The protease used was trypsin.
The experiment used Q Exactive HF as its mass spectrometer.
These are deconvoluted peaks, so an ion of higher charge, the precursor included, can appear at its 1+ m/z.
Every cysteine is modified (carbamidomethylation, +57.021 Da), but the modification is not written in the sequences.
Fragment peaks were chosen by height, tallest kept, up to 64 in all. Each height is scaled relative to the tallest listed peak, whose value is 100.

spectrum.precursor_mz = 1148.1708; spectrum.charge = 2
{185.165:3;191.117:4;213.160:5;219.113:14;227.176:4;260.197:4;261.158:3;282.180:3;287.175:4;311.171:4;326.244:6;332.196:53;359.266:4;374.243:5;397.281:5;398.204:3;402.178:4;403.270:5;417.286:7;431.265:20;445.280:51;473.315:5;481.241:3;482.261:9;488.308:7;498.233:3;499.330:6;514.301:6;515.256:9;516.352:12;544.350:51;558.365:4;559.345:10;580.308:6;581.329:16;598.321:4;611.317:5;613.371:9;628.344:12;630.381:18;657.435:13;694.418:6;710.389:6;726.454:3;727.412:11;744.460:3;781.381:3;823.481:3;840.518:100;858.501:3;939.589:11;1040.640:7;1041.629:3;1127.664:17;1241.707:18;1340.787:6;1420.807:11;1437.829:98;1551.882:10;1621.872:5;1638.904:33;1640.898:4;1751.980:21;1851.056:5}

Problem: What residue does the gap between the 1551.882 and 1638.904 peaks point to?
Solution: Taking the difference yields 87.022, in agreement with serine (S), residue mass 87.032.

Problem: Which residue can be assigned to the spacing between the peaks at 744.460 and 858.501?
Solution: With a residue mass of 114.043, asparagine (N) matches the gap of 114.041.

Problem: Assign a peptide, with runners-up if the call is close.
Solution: AFILVISNPVNSTVPIAAEVLK
How sure: very strong

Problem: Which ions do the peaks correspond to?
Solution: 185.17 [internal LV-CO], 191.12 [a2], 213.16 [internal LV], 219.11 [b2], 227.18 [internal IL], 260.20 [y2], 261.16 [internal FI], 282.18 [internal PIA], 311.17 [internal NPV], 326.24 [internal ILV], 332.20 [b3], 359.27 [y3], 374.24 [internal FIL], 398.20 [internal SNPV], 417.29 [a4], 445.28 [b4], 473.32 [internal FILV], 482.26 [internal PIAAE], 488.31 [y4], 516.35 [a5], 544.35 [b5], 559.35 [y5], 581.33 [internal PIAAEV], 598.32 [internal PVNSTV], 630.38 [y6], 657.44 [b6], 726.45 [b7-H2O], 744.46 [b7], 823.48 [y8-NH3], 840.52 [y8], 858.50 [b8], 939.59 [y9], 1040.64 [y10], 1127.66 [y11], 1241.71 [y12], 1340.79 [y13], 1420.81 [y14-NH3], 1437.83 [y14], 1551.88 [y15], 1621.87 [y16-NH3], 1638.90 [y16], 1751.98 [y17], 1851.06 [y18]